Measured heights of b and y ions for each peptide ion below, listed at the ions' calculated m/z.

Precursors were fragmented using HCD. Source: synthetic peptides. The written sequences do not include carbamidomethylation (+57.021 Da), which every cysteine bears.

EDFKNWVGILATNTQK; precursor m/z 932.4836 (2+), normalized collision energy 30
[
- 147.11 / 604 y1
- 245.08 / 1439 b2
- 275.17 / 914 y2
- 376.22 / 1217 y3
- 392.15 / 792 b3
- 490.26 / 1381 y4
- 520.24 / 645 b4
- 591.31 / 2448 y5
- 634.28 / 1920 b5
- 662.35 / 3145 y6
- 736.91 / 1298 y13++
- 775.43 / 3730 y7
- 795.40 / 147 b14++
- 810.45 / 3215 y14++
- 820.36 / 1648 b6
- 867.96 / 178 y15++
- 888.51 / 1079 y8
- 919.43 / 1405 b7
- 945.54 / 10000 y9
- 976.45 / 394 b8
- 1044.60 / 5649 y10
- 1089.54 / 934 b9
- 1202.62 / 575 b10
- 1230.68 / 3948 y11
- 1273.66 / 247 b11
- 1344.73 / 4407 y12
- 1472.82 / 201 y13
]

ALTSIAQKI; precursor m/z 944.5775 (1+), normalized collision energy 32
[
- 185.13 / 3684 b2
- 260.20 / 6890 y2
- 286.18 / 3203 b3
- 373.21 / 7905 b4
- 388.26 / 3972 y3
- 459.29 / 10000 y4
- 486.29 / 5371 b5
- 557.33 / 5757 b6
- 572.38 / 1573 y5
- 659.41 / 2705 y6
- 685.39 / 2827 b7
- 760.46 / 2534 y7
- 813.48 / 1993 b8
]

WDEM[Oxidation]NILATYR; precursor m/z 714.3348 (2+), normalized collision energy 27
[
- 175.12 / 743 y1
- 302.11 / 1611 b2
- 338.18 / 1339 y2
- 431.16 / 924 b3
- 439.23 / 3088 y3
- 499.26 / 225 y8++
- 510.27 / 5688 y4
- 563.78 / 532 y9++
- 578.19 / 801 b4
- 621.30 / 100 y10++
- 623.35 / 10000 y5
- 692.23 / 448 b5
- 736.44 / 1860 y6
- 805.32 / 783 b6
- 850.48 / 3276 y7
- 918.40 / 282 b7
- 989.44 / 191 b8
- 997.51 / 1698 y8
- 1090.49 / 32 b9
- 1126.56 / 1915 y9
- 1241.58 / 2617 y10
- 1253.55 / 31 b10
]

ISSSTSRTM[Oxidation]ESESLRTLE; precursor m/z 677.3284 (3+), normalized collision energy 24
[
- 148.06 / 703 y1
- 201.12 / 3943 b2
- 261.14 / 86 y2
- 288.16 / 135 b3
- 359.71 / 50 y6++
- 360.19 / 54 b7++
- 375.19 / 123 b4
- 410.71 / 36 b8++
- 476.24 / 107 b5
- 484.23 / 106 b9++
- 518.29 / 246 y4
- 532.27 / 46 y9++
- 548.75 / 195 b10++
- 592.27 / 248 b11++
- 605.78 / 55 y10++
- 631.38 / 268 y5
- 656.79 / 302 b12++
- 700.30 / 105 b13++
- 718.41 / 880 y6
- 734.36 / 358 y12++
- 756.85 / 65 b14++
- 777.88 / 1240 y13++
- 828.40 / 1903 y14++
- 834.90 / 107 b15++
- 847.45 / 359 y7
- 871.91 / 2065 y15++
- 885.42 / 294 b16++
- 915.43 / 10000 y16++
- 934.48 / 343 y8
- 941.96 / 695 b17++
- 958.95 / 7725 y17++
- 967.45 / 54 b9
- 1063.53 / 186 y9
]

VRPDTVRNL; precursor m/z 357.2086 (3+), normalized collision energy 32
[
- 132.10 / 1753 y1
- 256.18 / 4968 b2
- 402.25 / 10000 y3
- 412.74 / 3523 b7++
- 468.26 / 9561 b4
- 469.76 / 2632 b8++
- 485.78 / 749 y8++
- 501.31 / 4670 y4
- 569.30 / 3408 b5
- 602.36 / 2422 y5
- 668.37 / 801 b6
- 717.39 / 1300 y6
]

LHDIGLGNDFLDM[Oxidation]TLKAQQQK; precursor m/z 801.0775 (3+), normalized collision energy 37
[
- 147.11 / 1153 y1
- 240.13 / 570 b4++
- 251.15 / 10000 b2
- 275.17 / 738 y2
- 365.71 / 256 y6++
- 366.18 / 7959 b3
- 403.23 / 762 y3
- 422.26 / 203 y7++
- 468.23 / 464 b9++
- 479.26 / 1186 b4
- 531.29 / 947 y4
- 536.28 / 2169 b5
- 546.30 / 292 y9++
- 602.33 / 3147 y5
- 649.37 / 1339 b6
- 660.35 / 258 y11++
- 706.39 / 372 b7
- 730.42 / 2123 y6
- 733.89 / 192 y12++
- 820.43 / 294 b8
- 843.50 / 1101 y7
- 933.47 / 163 y16++
- 935.46 / 1699 b9
- 944.55 / 791 y8
- 961.99 / 164 y17++
- 1082.53 / 782 b10
- 1091.59 / 323 y9
- 1206.61 / 614 y10
- 1319.70 / 251 y11
]

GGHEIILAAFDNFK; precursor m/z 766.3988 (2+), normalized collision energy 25
[
- 147.11 / 6201 y1
- 252.11 / 4126 b3
- 381.15 / 6597 b4
- 408.22 / 2935 y3
- 494.24 / 10000 b5
- 523.25 / 2412 y4
- 607.32 / 8604 b6
- 670.32 / 3730 y5
- 693.35 / 1488 b13++
- 709.38 / 5811 y12++
- 720.40 / 3967 b7
- 741.36 / 5112 y6
- 791.44 / 4033 b8
- 812.39 / 5532 y7
- 862.48 / 3757 b9
- 925.48 / 6719 y8
- 1038.56 / 9126 y9
- 1151.65 / 5098 y10
- 1238.62 / 1438 b12
- 1280.69 / 2264 y11
]

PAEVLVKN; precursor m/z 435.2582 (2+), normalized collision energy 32
[
- 133.06 / 1451 y1
- 169.10 / 7173 b2
- 261.16 / 7354 y2
- 298.14 / 9487 b3
- 360.22 / 2150 y3
- 397.21 / 10000 b4
- 473.31 / 1750 y4
- 510.29 / 6475 b5
- 572.38 / 1302 y5
- 609.36 / 1445 b6
- 701.42 / 1635 y6
- 772.46 / 2678 y7
]

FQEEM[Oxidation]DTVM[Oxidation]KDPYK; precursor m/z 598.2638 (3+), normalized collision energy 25
[
- 147.11 / 614 y1
- 276.13 / 3652 b2
- 310.18 / 144 y2
- 399.20 / 96 y6++
- 405.18 / 425 b3
- 407.23 / 3704 y3
- 448.73 / 68 y7++
- 499.25 / 572 y8++
- 522.26 / 191 y4
- 534.22 / 90 b4
- 556.77 / 198 y9++
- 630.29 / 444 y10++
- 636.27 / 57 b10++
- 650.35 / 182 y5
- 693.78 / 1854 b11++
- 694.81 / 1332 y11++
- 742.31 / 102 b12++
- 759.33 / 10000 y12++
- 796.28 / 213 b6
- 797.39 / 533 y6
- 823.36 / 1792 y13++
- 896.45 / 123 y7
- 897.33 / 103 b7
- 996.40 / 87 b8
- 997.50 / 101 y8
]

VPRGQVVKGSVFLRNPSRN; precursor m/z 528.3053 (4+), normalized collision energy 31
[
- 133.06 / 1129 y1
- 197.13 / 184 b2
- 269.66 / 483 b5++
- 319.19 / 1339 b6++
- 368.73 / 230 b7++
- 432.77 / 181 b8++
- 458.92 / 1738 y12+++
- 461.29 / 314 b9++
- 473.25 / 582 y4
- 491.95 / 356 y13+++
- 502.28 / 487 y8++
- 504.80 / 242 b10++
- 508.64 / 379 b14+++
- 538.31 / 2035 b5
- 546.66 / 309 b15+++
- 551.81 / 303 y9++
- 554.34 / 154 b11++
- 586.66 / 157 y16+++
- 587.29 / 445 y5
- 595.33 / 1033 y10++
- 623.84 / 10000 y11++
- 627.87 / 291 b12++
- 637.38 / 3508 b6
- 671.05 / 2240 y18+++
- 687.88 / 6167 y12++
- 736.45 / 3103 b7
]

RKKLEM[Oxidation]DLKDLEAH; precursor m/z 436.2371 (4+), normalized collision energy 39
[
- 143.11 / 38 b2++
- 156.08 / 10000 y1
- 176.13 / 13 b4+++
- 207.15 / 733 b3++
- 227.11 / 3716 y2
- 235.12 / 80 y4++
- 263.69 / 662 b4++
- 285.20 / 719 b2
- 306.50 / 44 b7+++
- 328.22 / 593 b5++
- 356.16 / 1202 y3
- 356.68 / 518 y6++
- 401.73 / 239 b6++
- 413.30 / 966 b3
- 425.24 / 120 b10+++
- 459.25 / 824 b7++
- 469.24 / 803 y4
- 470.74 / 29 y8++
- 515.79 / 223 b8++
- 526.38 / 326 b4
- 544.26 / 21 y9++
- 579.84 / 34 b9++
- 584.27 / 1278 y5
- 637.35 / 49 b10++
- 655.42 / 374 b5
- 712.36 / 317 y6
- 802.46 / 29 b6
- 825.45 / 32 y7
- 917.49 / 108 b7
- 940.47 / 22 y8
- 1030.57 / 18 b8
]

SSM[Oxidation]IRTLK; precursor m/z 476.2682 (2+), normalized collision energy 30
[
- 147.11 / 10000 y1
- 175.07 / 4446 b2
- 260.20 / 651 y2
- 322.11 / 450 b3
- 361.24 / 1670 y3
- 389.24 / 3701 y6++
- 432.75 / 4858 y7++
- 517.35 / 3057 y4
- 591.29 / 1608 b5
- 630.43 / 4937 y5
- 692.34 / 2676 b6
- 777.47 / 4155 y6
- 805.42 / 6353 b7
]